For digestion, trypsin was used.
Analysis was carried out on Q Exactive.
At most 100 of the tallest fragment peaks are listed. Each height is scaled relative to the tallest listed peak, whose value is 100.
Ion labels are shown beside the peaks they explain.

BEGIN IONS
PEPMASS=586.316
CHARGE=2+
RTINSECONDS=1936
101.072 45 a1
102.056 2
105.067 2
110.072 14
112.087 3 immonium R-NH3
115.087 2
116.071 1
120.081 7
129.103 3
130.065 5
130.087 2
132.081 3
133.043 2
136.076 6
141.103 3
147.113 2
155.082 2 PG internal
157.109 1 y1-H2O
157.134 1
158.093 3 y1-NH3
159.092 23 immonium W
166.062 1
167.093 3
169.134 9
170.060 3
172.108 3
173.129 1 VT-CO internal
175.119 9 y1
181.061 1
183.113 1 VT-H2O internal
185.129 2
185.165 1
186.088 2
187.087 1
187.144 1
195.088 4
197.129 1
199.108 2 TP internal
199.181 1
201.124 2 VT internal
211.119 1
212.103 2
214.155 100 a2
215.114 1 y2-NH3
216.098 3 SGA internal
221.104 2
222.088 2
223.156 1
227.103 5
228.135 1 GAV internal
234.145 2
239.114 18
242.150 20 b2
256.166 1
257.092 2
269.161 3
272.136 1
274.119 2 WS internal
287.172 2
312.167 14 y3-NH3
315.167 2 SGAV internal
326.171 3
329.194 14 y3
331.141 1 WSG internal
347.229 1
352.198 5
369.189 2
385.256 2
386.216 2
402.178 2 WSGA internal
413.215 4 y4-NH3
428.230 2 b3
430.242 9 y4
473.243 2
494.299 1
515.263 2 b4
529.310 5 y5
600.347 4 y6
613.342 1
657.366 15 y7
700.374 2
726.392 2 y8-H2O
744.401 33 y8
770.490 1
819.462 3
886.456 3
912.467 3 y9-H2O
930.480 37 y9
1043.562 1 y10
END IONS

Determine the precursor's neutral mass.
Result 1170.617 Da; calc: (m/z − 1.00728) × 2.

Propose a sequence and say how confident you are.
[+57.0215]-ALWSGAVTPGR (confidence 0.85) / something else (confidence 0.15)